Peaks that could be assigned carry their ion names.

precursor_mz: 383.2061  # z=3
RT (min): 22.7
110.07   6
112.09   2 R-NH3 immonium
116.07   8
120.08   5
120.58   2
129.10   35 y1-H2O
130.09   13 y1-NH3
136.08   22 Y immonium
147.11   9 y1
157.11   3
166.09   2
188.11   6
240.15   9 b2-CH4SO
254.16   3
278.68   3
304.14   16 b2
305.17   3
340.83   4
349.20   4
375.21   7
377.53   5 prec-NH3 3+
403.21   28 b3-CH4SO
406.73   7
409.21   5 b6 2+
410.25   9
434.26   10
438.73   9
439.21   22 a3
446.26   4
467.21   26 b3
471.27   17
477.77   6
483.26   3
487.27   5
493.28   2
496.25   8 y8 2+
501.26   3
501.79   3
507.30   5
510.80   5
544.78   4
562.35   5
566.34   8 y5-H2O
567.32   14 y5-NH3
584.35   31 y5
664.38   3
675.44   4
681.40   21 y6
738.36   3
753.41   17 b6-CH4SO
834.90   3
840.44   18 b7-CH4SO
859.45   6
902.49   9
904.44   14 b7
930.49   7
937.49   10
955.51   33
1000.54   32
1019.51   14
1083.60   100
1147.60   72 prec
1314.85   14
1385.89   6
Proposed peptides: {"RM(ox)YPPRSPK": "99%"}
Modified residues: oxidation on M2
Explained intensity: 50%
Cleavages seen: 7 of 8
Stretches of unproven order: P5-R6

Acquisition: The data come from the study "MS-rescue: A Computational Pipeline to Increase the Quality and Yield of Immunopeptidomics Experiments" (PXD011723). The sample originates from Homo sapiens. Conditions of this sample: strain: Jurkat; material: cells; health: T-cell acute lymphoblastic leukemia; treatment: lysis with Triton X-100; dose: 0.113% (w/v); detergent concentration: high relative to critical micelle concentration; extract: HLA class I immunoprecipitation (W6/32); fraction: pooled even fractions. There was no protease digestion in this experiment. Instrument = Orbitrap Fusion Lumos.